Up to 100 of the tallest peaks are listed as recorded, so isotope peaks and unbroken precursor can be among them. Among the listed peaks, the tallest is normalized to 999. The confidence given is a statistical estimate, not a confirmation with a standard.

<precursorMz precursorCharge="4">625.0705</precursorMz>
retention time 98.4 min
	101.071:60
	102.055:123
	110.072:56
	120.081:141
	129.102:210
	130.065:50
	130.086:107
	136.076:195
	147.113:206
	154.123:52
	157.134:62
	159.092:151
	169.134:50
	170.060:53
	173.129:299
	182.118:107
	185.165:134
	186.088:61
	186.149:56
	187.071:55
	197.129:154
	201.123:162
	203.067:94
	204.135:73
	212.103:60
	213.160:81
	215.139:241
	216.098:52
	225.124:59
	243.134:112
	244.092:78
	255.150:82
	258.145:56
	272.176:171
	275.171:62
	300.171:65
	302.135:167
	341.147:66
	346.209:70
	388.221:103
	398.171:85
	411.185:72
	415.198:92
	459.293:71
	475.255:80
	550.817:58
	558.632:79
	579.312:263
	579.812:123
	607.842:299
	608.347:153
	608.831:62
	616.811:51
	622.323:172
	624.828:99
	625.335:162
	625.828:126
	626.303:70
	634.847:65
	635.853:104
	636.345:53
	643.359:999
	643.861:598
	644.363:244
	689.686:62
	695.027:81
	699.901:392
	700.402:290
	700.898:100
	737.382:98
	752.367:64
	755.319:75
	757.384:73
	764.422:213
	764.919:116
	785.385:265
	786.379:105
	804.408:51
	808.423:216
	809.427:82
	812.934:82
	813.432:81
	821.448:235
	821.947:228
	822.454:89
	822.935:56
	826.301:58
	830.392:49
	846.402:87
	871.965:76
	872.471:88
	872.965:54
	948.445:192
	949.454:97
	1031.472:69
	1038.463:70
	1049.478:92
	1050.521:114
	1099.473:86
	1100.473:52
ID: WLDPNETNEIANANSRQQIRK
Certainty: near certain
Monoisotopic mass: 2496.2469 Da
Mass error: +2.4 ppm
Cleavages seen: 10 of 20
Protein: Large ribosomal subunit protein eL19 (RPL19, P84098)
Residues: 23-43
Neutral mass: 2496.253 Da
Residues whose order the peaks leave open: W1-L2, P4-E6, A13-R20
Fragment assignments:
imm Q	101.071
imm E	102.055
y1-H2O	129.102
y1-NH3	130.086
y1	147.113
imm W	159.092
a2	272.176
b2	300.171
internal PNE	341.147
b3	415.198
y9++	550.817
y10++	607.842
y10++ M+1	608.347
y11-NH3++	634.847
y11++	643.359
y11++ M+1	643.861
y11++ M+2	644.363
y18+++	695.027
y12++	699.901
y12++ M+1	700.402
y12++ M+2	700.898
y13++	764.422
y13++ M+1	764.919
y14-NH3++	812.934
y14-NH3++ M+1	813.432
y14++	821.448
y14++ M+1	821.947
y14++ M+2	822.454
y15++	871.965
y15++ M+1	872.471
y15++ M+2	872.965
b9	1099.473
b9 M+1	1100.473

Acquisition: This one is from Homo sapiens. Experimental condition: method: Q Exactive, LC-MS/MS. The technique used to fragment the peptides was HCD.